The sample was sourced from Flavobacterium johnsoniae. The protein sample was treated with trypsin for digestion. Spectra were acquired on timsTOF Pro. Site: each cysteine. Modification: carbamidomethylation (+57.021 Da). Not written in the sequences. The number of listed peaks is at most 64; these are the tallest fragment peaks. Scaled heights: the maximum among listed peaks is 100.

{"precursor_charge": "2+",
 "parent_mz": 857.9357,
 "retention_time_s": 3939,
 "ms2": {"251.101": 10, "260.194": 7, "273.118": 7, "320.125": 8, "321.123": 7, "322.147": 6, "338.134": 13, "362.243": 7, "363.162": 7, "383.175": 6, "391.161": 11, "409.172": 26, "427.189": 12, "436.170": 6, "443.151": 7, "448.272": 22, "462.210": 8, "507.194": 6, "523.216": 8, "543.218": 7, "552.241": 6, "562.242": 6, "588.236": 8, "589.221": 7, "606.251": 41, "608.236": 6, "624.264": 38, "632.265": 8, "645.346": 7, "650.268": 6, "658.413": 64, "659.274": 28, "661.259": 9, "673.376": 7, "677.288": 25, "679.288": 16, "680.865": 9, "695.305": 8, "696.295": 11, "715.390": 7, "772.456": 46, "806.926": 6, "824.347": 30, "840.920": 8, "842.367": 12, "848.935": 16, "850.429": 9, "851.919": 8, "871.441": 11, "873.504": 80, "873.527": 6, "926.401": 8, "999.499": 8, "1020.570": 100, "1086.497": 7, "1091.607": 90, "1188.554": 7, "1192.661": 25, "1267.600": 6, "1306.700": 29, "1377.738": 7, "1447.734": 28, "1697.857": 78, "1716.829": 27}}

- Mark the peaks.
  260.194 = y2, 448.272 = y4, 658.413 = y6, 772.456 = y7, 873.504 = y8, 1020.570 = y9, 1091.607 = y10, 1192.661 = y11, 1306.700 = y12, 1377.738 = y13, 251.101 = b2, 338.134 = b3, 409.172 = b4, 523.216 = b5, 624.264 = b6, 695.305 = b7, 842.367 = b8, 1267.600 = b12, 645.346 = y12-NH3++, 680.865 = y13-NH3++, 1447.734 = y14-NH3, 320.125 = b3-H2O, 391.161 = b4-H2O, 606.251 = b6-H2O, 677.288 = b7-H2O, 824.347 = b8-H2O, 926.401 = b9-NH3, 848.935 = prec-H2O++, 273.118 = internal SAN

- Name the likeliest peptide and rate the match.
  SYSANTAFTNPISTLK
Posterior probability: 99%

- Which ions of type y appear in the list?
  y2, y4, y6, y7, y8, y9, y10, y11, y12 and y13.